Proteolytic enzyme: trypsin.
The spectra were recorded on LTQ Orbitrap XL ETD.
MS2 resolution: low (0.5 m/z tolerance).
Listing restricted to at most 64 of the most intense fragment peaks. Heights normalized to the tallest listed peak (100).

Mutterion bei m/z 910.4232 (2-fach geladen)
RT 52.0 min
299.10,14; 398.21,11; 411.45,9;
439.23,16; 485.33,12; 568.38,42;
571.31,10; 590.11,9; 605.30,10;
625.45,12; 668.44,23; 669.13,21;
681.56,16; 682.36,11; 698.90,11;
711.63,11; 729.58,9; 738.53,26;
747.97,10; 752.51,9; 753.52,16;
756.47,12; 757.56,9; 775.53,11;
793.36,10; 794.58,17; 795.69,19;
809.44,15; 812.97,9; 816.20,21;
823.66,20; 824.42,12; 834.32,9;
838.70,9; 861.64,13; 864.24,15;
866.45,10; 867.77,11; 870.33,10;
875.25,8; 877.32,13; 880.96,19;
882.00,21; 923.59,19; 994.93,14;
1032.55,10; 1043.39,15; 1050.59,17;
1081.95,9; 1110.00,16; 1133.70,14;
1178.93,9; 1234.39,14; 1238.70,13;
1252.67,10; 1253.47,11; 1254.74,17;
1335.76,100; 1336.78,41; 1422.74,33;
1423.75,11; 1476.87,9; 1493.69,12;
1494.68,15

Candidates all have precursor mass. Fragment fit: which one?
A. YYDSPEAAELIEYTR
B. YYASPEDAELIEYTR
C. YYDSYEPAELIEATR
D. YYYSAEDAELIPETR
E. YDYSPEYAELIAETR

Pick B, YYASPEDAELIEYTR.

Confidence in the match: 99%
Ions assigned: {"y_11": 1335.76, "y_4": 568.38, "y_11 isotope": 1336.78, "y_12": 1422.74, "y_11++": 668.44, "y_7": 923.59, "y_6": 794.58, "y_5": 681.56, "y_3": 439.23, "y_10": 1238.70, "b_4": 485.33, "y_13": 1493.69, "y_12 isotope": 1423.75, "b_3": 398.21, "b_11": 1252.67}